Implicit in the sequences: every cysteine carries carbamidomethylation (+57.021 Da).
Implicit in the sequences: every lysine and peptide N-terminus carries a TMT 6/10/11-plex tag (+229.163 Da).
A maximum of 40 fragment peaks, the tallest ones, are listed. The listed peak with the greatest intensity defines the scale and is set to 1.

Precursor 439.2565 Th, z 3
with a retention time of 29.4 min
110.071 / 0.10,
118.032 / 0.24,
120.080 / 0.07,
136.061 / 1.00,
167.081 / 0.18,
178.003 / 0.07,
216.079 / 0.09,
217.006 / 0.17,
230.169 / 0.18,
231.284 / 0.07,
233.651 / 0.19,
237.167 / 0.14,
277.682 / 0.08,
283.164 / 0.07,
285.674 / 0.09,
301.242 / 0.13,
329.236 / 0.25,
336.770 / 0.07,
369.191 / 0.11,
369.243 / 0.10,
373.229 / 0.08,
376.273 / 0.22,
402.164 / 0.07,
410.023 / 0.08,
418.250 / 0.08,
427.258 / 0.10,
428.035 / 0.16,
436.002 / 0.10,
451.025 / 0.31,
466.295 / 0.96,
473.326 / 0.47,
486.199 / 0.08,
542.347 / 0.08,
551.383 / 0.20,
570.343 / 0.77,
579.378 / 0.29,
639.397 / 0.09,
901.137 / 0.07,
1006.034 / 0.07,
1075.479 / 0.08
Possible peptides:
  VHIPS(+79.97)PK: 0.99
PTMs: phosphorylation on S5 | Error: +0.8 ppm | Cleavages seen: 5 of 6 | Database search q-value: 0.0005 | Protein: Coiled-coil domain-containing protein 9 isoform X1 (ccdc9, A0AC58HAW8) | Measured neutral mass: 1314.748 Da
Identified fragments:
110.071 / 0.10 [H immonium],
118.032 / 0.24 [n/a],
120.080 / 0.07 [n/a],
136.061 / 1.00 [n/a],
167.081 / 0.18 [n/a],
178.003 / 0.07 [n/a],
216.079 / 0.09 [n/a],
217.006 / 0.17 [n/a],
230.169 / 0.18 [whole tag],
231.284 / 0.07 [n/a],
233.651 / 0.19 [b2++],
237.167 / 0.14 [y2++],
277.682 / 0.08 [n/a],
283.164 / 0.07 [n/a],
285.674 / 0.09 [n/a],
301.242 / 0.13 [a1],
329.236 / 0.25 [b1],
336.770 / 0.07 [n/a],
369.191 / 0.11 [y4++],
369.243 / 0.10 [n/a],
373.229 / 0.08 [b5-H3PO4++],
376.273 / 0.22 [y1],
402.164 / 0.07 [n/a],
410.023 / 0.08 [n/a],
418.250 / 0.08 [n/a],
427.258 / 0.10 [n/a],
428.035 / 0.16 [n/a],
436.002 / 0.10 [n/a],
451.025 / 0.31 [n/a],
466.295 / 0.96 [b2],
473.326 / 0.47 [y2],
486.199 / 0.08 [n/a],
542.347 / 0.08 [y3-H3PO4],
551.383 / 0.20 [a3],
570.343 / 0.77 [n/a],
579.378 / 0.29 [b3],
639.397 / 0.09 [y4-H3PO4],
901.137 / 0.07 [n/a],
1006.034 / 0.07 [n/a],
1075.479 / 0.08 [n/a]

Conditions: In terms of species, the sample is from Danio rerio. Proteins were proteolysed with trypsin. MS/MS on Q Exactive Plus, fragmentation by HCD.